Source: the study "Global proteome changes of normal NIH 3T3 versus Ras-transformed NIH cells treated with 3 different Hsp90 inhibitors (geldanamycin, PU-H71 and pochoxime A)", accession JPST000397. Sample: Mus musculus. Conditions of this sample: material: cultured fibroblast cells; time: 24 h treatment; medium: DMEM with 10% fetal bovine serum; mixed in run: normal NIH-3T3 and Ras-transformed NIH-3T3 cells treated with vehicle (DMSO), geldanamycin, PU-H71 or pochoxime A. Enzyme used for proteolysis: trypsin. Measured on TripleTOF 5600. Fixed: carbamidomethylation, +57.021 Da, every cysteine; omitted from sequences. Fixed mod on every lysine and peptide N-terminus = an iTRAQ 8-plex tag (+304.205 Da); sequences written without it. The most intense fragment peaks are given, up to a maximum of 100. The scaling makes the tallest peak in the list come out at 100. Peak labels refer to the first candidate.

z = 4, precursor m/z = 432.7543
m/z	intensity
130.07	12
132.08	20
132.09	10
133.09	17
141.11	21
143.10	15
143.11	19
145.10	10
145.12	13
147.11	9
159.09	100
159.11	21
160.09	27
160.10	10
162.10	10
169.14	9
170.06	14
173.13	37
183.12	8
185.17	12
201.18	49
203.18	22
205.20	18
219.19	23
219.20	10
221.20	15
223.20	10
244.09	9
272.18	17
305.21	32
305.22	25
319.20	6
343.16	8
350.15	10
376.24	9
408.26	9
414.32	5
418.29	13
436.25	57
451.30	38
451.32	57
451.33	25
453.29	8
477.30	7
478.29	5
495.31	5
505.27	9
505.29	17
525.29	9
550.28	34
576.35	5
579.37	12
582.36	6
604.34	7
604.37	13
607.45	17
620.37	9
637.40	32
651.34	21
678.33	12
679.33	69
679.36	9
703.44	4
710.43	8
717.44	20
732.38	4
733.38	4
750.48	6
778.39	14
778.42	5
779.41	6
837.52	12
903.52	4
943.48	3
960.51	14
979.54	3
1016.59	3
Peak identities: y1 (451.32), y2 (637.40), y2²⁺ (319.20), y3 (750.48), y4 (837.52), b1 (436.25), b3 (679.33), b4 (778.42), y2-NH3 (620.37), b6-H2O (960.51), a1 (408.26), a3 (651.34), imm(W) (159.09), intact tag (305.21), imm(W) isotope (160.10)
Best candidate: MNEVISLWK
Chance of being right: 99%
Elemental formula: C65[13C]14H130N18[15N]2O20S; Calculated mass: 1726.9901 Da; Precursor error: -1.2 ppm; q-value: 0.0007; Order taken from the database: N2-E3